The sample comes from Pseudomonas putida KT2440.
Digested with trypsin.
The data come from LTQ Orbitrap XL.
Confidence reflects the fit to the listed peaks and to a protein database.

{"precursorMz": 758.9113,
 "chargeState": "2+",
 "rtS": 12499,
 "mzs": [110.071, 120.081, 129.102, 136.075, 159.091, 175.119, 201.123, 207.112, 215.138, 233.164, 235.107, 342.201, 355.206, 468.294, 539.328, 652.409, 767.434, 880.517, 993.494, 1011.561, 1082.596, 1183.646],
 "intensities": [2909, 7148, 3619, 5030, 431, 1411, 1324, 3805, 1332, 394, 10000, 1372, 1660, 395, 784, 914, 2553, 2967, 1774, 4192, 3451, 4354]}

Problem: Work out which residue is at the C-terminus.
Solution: Lysine, K.

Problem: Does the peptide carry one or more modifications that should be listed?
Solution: None.

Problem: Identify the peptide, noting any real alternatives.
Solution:
1) YAVTAMLDLALHAK - almost certain

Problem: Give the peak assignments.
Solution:
  110.07 immonium H
  129.10 y1-H2O
  136.08 immonium Y
  201.12 y2-NH3
  207.11 a2
  235.11 b2
  342.20 internal LDL
  355.21 y3
  468.29 y4
  539.33 y5
  652.41 y6
  767.43 y7
  880.52 y8
  1011.56 y9
  1082.60 y10
  1183.65 y11